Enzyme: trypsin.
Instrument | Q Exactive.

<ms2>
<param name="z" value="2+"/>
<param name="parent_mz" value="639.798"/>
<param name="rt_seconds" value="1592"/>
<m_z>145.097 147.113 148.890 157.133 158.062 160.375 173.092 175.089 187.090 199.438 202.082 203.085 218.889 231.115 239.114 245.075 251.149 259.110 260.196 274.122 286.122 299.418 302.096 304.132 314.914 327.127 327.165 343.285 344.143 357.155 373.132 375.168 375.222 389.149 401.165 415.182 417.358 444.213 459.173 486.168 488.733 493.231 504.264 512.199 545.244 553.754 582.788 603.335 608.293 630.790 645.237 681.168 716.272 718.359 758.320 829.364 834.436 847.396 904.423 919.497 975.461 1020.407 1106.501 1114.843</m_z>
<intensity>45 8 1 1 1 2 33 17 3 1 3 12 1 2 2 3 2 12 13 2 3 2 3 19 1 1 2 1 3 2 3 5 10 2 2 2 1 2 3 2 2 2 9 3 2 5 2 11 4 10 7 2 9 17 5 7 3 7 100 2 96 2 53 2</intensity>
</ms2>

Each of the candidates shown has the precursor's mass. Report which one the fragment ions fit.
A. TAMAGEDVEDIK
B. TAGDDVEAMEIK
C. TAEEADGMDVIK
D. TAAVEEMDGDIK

Answer A: TAMAGEDVEDIK.

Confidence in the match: 0.99
What each peak is:
ion	m/z
a2	145.097
y1	147.113
b2	173.092
int(AM-CO)	175.089
int(AM)	203.085
int(ED)	245.075
y2	260.196
int(AMA)	274.122
b3-H2O	286.122
int(GED)	302.096
b3	304.132
int(EDV)	344.143
b4-H2O	357.155
int(AGED)	373.132
b4	375.168
y3	375.222
int(MAGE)	389.149
int(GEDV)	401.165
int(DVED)	459.173
y4	504.264
y10-NH3²⁺	545.244
y10²⁺	553.754
y5	603.335
prec-H2O²⁺	630.790
y6	718.359
y7	847.396
y8	904.423
y9	975.461
y10	1106.501